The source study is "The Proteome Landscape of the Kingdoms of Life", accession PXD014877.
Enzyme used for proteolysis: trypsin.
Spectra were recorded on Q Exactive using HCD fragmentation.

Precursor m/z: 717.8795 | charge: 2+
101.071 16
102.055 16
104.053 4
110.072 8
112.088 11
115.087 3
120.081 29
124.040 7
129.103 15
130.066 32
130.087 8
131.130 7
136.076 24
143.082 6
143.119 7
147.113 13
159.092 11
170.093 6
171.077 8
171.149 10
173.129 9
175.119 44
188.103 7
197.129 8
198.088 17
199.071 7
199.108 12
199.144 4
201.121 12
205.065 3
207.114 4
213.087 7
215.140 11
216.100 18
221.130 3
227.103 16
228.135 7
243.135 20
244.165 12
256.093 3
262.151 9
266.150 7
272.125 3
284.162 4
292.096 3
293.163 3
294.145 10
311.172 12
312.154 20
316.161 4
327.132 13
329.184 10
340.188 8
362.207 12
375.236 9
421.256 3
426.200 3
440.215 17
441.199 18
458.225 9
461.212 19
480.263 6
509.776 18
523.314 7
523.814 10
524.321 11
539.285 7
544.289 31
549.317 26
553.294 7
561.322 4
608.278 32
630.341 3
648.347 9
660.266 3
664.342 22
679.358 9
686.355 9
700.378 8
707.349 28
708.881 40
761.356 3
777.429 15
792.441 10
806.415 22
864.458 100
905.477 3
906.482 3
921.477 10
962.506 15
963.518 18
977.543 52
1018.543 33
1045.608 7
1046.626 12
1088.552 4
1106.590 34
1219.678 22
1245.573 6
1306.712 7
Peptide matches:
- QSLEISLDQFVR (confidence 0.99)
Modified residues: none
Elemental formula: C63H103N17O21
Theoretical neutral mass: 1433.7514 Da
Error: -4.9 ppm
Bonds covered: 10 of 11
Observed mass: 1433.744 Da
Peptide ends: one end was not made by the enzyme
Order taken from the database: F10-V11
Peaks accounted for: y_1 +R = 175.119, y_3 +FV = 421.256, y_4 +Q = 549.317, y_5 +D = 664.342, y_6 +L = 777.429, y_7 +S = 864.458, y_8 +I = 977.543, y_9 +E = 1106.590, y_10 +L = 1219.678, y_11 +S = 1306.712, b_2 +QS = 216.100, b_3 +L = 329.184, b_4 +E = 458.225, y_8-H2O++ = 480.263, b_2-H2O = 198.088, b_2-NH3 = 199.071, b_3-H2O = 311.172, b_3-NH3 = 312.154, b_4-H2O = 440.215, b_4-NH3 = 441.199, b_5-H2O = 553.294, a_1 = 101.071, a_2 = 188.103, precursor-H2O++ = 708.881, internal LE-CO = 215.140, internal LE = 243.135, immonium E = 102.055, immonium R-NH3 = 112.088, immonium F = 120.081